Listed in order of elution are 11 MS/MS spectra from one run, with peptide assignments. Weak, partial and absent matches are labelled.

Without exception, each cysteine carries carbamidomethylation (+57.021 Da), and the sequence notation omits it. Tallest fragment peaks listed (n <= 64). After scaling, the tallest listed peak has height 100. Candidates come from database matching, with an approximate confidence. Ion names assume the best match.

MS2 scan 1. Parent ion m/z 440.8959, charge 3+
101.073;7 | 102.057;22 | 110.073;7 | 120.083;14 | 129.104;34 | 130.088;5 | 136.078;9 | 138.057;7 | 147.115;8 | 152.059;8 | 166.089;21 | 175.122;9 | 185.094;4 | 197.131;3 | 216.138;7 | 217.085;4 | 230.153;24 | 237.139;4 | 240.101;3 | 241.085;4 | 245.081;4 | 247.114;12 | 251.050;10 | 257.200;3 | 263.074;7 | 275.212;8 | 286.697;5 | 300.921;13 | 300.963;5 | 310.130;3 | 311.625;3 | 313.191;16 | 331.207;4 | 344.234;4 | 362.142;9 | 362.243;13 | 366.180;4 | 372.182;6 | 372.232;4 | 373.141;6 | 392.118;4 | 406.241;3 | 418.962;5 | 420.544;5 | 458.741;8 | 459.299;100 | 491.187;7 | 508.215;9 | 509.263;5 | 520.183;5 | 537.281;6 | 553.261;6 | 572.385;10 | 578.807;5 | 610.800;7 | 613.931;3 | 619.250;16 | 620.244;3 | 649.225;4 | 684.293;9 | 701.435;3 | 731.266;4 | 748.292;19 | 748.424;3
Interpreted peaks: 147.115 (y1) | 275.212 (y2) | 362.243 (y3) | 459.299 (y4) | 230.153 (y4^2+) | 572.385 (y5) | 286.697 (y5^2+) | 701.435 (y6) | 537.281 (y9^2+) | 610.800 (y10^2+) | 247.114 (b2) | 362.142 (b3) | 491.187 (b4) | 619.250 (b5) | 748.292 (b6) | 129.104 (y1-H2O) | 130.088 (y1-NH3) | 257.200 (y2-H2O) | 344.234 (y3-H2O) | 406.241 (y7-H2O^2+) | 578.807 (y10-CH4SO^2+) | 684.293 (b6-CH4SO) | 731.266 (b6-NH3) | 185.094 (internal-PS) | 216.138 (internal-SK) | 217.085 (internal-DE-CO) | 245.081 (internal-DE) | 263.074 (internal-M[+15.9949]D) | 313.191 (internal-PSK) | 373.141 (internal-DEQ) | 392.118 (internal-M[+15.9949]DE) | 101.073 (imm Q) | 102.057 (imm E)
Call: VM[+15.9949]DEQELPSKK as its M+1 isotope (prob. 99%)

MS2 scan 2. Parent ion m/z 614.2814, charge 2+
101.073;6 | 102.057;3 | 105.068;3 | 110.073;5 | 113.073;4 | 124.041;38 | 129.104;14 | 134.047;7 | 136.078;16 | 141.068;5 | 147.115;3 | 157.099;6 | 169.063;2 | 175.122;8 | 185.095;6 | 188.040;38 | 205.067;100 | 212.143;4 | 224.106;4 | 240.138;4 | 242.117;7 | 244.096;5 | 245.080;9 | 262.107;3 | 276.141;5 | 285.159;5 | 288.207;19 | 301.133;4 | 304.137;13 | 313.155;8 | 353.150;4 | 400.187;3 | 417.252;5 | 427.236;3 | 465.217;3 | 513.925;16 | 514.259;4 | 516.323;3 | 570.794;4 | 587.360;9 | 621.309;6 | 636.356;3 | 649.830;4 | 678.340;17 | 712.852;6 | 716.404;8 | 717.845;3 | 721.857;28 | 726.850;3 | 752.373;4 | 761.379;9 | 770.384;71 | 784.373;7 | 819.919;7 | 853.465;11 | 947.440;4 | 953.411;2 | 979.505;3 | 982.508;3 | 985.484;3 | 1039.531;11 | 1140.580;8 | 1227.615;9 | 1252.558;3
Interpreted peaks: nothing assigned
Call: unassigned

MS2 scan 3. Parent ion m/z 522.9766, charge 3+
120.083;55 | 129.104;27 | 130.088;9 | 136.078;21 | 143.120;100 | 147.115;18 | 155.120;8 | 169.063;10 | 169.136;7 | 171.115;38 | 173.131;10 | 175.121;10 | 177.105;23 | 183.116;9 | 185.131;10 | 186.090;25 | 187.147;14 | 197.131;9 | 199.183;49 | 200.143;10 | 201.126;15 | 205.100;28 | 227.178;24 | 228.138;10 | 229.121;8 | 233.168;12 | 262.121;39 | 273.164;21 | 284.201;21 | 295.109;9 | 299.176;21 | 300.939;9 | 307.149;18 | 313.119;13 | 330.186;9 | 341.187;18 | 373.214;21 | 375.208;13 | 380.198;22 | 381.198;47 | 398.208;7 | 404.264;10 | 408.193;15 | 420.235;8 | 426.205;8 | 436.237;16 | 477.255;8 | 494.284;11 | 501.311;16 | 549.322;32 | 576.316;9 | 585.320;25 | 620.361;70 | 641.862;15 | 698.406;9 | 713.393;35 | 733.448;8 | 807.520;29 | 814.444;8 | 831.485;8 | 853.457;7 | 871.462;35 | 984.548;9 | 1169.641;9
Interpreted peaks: 147.115 (y1) | 373.214 (y3) | 501.311 (y4) | 713.393 (y6) | 814.444 (y7) | 871.462 (y8) | 436.237 (y8^2+) | 984.548 (y9) | 1169.641 (y11) | 585.320 (y11^2+) | 641.862 (y12^2+) | 698.406 (y13^2+) | 171.115 (b2) | 284.201 (b3) | 129.104 (y1-H2O) | 130.088 (y1-NH3) | 853.457 (y8-H2O) | 576.316 (y11-H2O^2+) | 143.120 (a2) | 299.176 (internal-IAN) | 341.187 (internal-PDK)
Call: GILIANLGTPDKPEK as its M+1 isotope (prob. 70%); GILLANLGTPDKPEK as its M+1 isotope (prob. 25%)

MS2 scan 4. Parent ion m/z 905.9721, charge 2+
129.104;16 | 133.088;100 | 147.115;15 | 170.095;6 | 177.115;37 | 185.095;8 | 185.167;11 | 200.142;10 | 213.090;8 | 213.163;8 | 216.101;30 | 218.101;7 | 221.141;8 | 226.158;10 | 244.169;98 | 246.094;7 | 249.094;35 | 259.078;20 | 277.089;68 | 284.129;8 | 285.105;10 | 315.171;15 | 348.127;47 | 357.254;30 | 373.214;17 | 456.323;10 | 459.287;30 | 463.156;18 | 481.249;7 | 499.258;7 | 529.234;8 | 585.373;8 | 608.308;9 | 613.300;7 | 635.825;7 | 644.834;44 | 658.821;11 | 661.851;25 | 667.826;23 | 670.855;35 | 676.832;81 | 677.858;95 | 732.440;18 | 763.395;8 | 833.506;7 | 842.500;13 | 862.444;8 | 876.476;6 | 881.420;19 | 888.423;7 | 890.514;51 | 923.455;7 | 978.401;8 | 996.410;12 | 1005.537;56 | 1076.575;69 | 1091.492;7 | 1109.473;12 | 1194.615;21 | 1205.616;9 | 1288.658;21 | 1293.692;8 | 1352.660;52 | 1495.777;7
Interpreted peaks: 147.115 (y1) | 923.455 (y8) | 1194.615 (y11) | 1293.692 (y12) | 1495.777 (y14) | 216.101 (b2) | 315.171 (b3) | 129.104 (y1-H2O) | 200.142 (y2-H2O) | 499.258 (b5-H2O)
Call: TNVTTVGTIFDKADEAK as its M+1 isotope (prob. 65%); other (prob. 35%)

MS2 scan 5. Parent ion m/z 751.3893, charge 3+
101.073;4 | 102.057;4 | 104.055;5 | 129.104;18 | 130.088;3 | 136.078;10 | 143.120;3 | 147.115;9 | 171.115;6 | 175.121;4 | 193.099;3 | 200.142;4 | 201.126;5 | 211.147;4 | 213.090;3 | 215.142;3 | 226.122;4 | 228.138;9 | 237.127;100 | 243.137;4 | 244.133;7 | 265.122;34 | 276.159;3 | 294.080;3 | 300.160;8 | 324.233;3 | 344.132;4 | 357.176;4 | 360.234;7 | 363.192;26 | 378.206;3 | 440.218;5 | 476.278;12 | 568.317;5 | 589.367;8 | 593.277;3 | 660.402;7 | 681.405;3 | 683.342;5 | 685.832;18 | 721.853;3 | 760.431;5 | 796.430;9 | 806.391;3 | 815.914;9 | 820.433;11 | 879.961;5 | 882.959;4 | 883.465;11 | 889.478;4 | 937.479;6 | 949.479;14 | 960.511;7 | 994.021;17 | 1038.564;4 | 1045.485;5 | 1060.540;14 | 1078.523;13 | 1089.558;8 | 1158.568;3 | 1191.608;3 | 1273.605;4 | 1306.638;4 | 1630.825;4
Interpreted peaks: 147.115 (y1) | 276.159 (y2) | 363.192 (y3) | 476.278 (y4) | 589.367 (y5) | 660.402 (y6) | 820.433 (y7) | 949.479 (y8) | 1078.523 (y9) | 1191.608 (y10) | 1306.638 (y11) | 1630.825 (y15) | 815.914 (y15^2+) | 879.961 (y16^2+) | 937.479 (y17^2+) | 994.021 (y18^2+) | 265.122 (b2) | 378.206 (b3) | 1060.540 (b10) | 129.104 (y1-H2O) | 130.088 (y1-NH3) | 237.127 (a2) | 143.120 (internal-GI-CO) | 171.115 (internal-GI) | 201.126 (internal-IS) | 215.142 (internal-IE-CO) | 228.138 (internal-GGI) | 243.137 (internal-IE) | 244.133 (internal-DK) | 440.218 (internal-PGGID) | 102.057 (imm E) | 136.078 (imm Y)
Call: TYIDKPGGIDIEECALISEK as its M+1 isotope (prob. 99%)

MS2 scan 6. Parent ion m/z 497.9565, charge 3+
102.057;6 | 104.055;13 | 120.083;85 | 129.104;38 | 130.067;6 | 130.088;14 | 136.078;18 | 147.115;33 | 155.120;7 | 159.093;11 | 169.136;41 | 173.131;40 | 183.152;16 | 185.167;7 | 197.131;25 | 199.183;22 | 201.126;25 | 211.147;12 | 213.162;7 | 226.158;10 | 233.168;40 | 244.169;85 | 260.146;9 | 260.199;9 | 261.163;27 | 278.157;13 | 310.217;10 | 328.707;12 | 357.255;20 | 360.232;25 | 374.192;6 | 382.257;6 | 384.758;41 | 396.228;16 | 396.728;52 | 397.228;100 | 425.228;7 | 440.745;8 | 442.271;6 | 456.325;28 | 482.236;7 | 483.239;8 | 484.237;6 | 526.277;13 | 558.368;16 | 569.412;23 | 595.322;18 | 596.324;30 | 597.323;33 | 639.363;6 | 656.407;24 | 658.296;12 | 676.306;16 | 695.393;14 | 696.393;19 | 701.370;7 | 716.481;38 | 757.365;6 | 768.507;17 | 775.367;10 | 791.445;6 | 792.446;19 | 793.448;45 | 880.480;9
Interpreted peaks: 147.115 (y1) | 244.169 (y2) | 357.255 (y3) | 456.325 (y4) | 569.412 (y5) | 716.481 (y6) | 260.146 (b2) | 676.306 (b6) | 129.104 (y1-H2O) | 130.088 (y1-NH3) | 226.158 (y2-H2O) | 658.296 (b6-H2O) | 757.365 (b7-H2O) | 310.217 (internal-VLP) | 360.232 (internal-VFL) | 102.057 (imm E) | 104.055 (imm M) | 120.083 (imm F)
Call: MKEGETVFLVLPK as its M+1 isotope (prob. 99%)

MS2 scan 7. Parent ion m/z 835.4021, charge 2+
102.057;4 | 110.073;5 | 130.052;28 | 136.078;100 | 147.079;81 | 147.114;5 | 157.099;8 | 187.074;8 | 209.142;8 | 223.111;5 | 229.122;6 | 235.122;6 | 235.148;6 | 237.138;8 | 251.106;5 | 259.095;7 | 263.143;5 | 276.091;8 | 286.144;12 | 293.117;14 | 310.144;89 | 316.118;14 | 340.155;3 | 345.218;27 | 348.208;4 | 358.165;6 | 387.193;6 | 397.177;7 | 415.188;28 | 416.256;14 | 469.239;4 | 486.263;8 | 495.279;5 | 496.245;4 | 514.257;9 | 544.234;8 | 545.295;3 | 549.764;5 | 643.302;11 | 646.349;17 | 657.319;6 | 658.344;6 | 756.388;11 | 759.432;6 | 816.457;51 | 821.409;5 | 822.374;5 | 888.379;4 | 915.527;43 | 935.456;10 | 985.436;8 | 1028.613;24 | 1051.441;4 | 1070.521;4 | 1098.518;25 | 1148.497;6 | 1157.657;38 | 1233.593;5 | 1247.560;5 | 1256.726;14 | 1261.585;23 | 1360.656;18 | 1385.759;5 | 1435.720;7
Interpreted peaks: 147.079 (y1) | 310.144 (y2) | 348.208 (b3) | 495.279 (b4) | 658.344 (b5) | 821.409 (b6) | 935.456 (b7) | 1098.518 (b8) | 549.764 (b8^2+) | 1261.585 (b9) | 1360.656 (b10) | 130.052 (y1-NH3) | 293.117 (y2-NH3) | 1070.521 (a8) | 1233.593 (a9) | 235.122 (internal-PH) | 235.148 (internal-YV-CO) | 263.143 (internal-YV) | 822.374 (internal-PHFYYN) | 110.073 (imm H) | 136.078 (imm Y)
Call: IPHFYYNYYVYQ (prob. 99%)

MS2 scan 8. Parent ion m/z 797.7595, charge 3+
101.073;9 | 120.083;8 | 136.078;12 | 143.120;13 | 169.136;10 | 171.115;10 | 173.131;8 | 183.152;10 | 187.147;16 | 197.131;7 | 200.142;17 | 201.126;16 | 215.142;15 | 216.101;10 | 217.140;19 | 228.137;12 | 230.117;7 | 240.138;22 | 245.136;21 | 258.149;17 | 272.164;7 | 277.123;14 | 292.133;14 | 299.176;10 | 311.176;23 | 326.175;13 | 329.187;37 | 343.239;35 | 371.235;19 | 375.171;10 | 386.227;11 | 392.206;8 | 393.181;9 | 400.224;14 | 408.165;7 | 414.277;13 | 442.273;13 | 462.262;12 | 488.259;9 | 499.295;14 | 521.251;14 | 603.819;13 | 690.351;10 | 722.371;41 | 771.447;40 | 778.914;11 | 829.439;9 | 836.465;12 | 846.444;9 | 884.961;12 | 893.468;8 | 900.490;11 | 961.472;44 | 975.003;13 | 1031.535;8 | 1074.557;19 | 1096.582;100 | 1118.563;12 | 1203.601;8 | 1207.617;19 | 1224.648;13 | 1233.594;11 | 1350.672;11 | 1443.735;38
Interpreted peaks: 771.447 (y6) | 386.227 (y6^2+) | 900.490 (y7) | 1031.535 (y8) | 1118.563 (y9) | 1233.594 (y10) | 1443.735 (y12) | 722.371 (y12^2+) | 778.914 (y13^2+) | 829.439 (y14^2+) | 893.468 (y15^2+) | 975.003 (y16^2+) | 215.142 (b2) | 329.187 (b3) | 442.273 (b4) | 200.142 (y3-NH3^2+) | 884.961 (y15-NH3^2+) | 197.131 (b2-H2O) | 311.176 (b3-H2O) | 187.147 (a2) | 414.277 (a4) | 326.175 (internal-PID) | 375.171 (internal-YQT-H2O) | 393.181 (internal-YQT) | 101.073 (imm Q) | 136.078 (imm Y)
Call: LTNLYQTLPIDSMEPEEIRK as its M+1 isotope (prob. 99%)

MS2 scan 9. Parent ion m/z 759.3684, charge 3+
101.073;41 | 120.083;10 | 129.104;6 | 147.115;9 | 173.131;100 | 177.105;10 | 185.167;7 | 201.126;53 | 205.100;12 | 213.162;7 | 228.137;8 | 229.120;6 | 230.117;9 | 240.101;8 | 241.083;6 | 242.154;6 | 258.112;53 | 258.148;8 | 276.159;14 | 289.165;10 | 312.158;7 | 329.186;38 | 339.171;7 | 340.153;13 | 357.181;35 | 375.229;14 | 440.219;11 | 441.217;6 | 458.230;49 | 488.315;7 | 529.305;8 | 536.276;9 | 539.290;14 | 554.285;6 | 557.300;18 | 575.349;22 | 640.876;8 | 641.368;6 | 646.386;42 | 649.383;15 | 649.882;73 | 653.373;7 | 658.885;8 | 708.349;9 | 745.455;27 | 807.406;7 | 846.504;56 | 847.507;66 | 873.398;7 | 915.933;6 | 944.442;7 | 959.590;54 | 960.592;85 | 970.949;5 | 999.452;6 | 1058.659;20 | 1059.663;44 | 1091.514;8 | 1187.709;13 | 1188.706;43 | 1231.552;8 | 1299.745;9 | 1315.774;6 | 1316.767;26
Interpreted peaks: nothing assigned
Call: unknown

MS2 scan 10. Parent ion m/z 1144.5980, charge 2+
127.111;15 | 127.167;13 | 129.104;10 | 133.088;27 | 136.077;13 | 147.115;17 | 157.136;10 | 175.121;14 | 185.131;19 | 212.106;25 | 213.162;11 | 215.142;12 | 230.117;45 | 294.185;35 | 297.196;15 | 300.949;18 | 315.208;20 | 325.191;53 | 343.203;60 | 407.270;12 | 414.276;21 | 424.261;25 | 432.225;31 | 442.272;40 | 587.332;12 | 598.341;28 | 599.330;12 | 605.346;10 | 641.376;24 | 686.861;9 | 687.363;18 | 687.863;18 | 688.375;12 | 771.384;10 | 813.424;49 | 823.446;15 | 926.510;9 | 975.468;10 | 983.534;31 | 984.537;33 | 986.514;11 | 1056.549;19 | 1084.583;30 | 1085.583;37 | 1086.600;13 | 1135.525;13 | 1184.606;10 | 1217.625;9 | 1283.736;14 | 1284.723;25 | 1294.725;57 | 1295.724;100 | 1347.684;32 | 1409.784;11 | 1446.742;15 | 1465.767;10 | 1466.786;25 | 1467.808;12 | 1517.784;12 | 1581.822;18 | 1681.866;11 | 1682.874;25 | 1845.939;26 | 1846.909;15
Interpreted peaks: 147.115 (y1) | 294.185 (y2) | 407.270 (y3) | 641.376 (y5) | 813.424 (y7) | 926.510 (y8) | 983.534 (y9) | 1084.583 (y10) | 1294.725 (y12) | 1466.786 (y14) | 230.117 (b3) | 343.203 (b4) | 442.272 (b5) | 129.104 (y1-H2O) | 212.106 (b3-H2O) | 325.191 (b4-H2O) | 424.261 (b5-H2O) | 587.332 (b6-H2O) | 688.375 (b7-H2O) | 315.208 (a4) | 414.276 (a5) | 136.077 (imm Y) | 984.537 (y9 isotope) | 1085.583 (y10 isotope) | 1295.724 (y12 isotope)
Call: GATLVYTDGN[+0.9840]PITGIGDSFIFK as its M+1 isotope (prob. 90%)

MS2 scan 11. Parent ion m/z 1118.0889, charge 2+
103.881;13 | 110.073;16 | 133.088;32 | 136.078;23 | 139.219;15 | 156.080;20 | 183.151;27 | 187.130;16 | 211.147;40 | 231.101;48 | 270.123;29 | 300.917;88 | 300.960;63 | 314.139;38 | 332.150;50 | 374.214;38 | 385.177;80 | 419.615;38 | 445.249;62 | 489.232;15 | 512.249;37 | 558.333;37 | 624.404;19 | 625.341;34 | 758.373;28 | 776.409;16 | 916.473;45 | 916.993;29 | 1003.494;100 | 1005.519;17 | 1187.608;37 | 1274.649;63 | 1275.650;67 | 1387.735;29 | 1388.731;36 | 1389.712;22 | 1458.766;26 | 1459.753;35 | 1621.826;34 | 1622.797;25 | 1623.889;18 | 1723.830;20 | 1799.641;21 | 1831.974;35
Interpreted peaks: 156.080 (y1) | 270.123 (y2) | 512.249 (y4) | 625.341 (y5) | 1003.494 (y8) | 1187.608 (y10) | 1274.649 (y11) | 1387.735 (y12) | 1458.766 (y13) | 1621.826 (y14) | 1831.974 (y16) | 916.473 (y16^2+) | 231.101 (b2) | 332.150 (b3) | 314.139 (b3-H2O) | 385.177 (b4-H2O) | 758.373 (b7-H2O) | 183.151 (internal-PL-CO) | 211.147 (internal-PL) | 374.214 (internal-PLY) | 445.249 (internal-APLY) | 558.333 (internal-PLYAL) | 110.073 (imm H) | 136.078 (imm Y) | 1275.650 (y11 isotope) | 1388.731 (y12 isotope)
Call: TETAPLYALSAISYQLELNH as its M+1 isotope (prob. 99%)

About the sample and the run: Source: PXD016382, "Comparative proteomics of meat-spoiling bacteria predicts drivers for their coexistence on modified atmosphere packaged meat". Conditions of this sample: material: bacterial cells; medium: meat simulation medium; time: exponential growth phase. Digestion of the proteins employed trypsin. Precursors were fragmented using HCD; instrument: Q Exactive HF-X.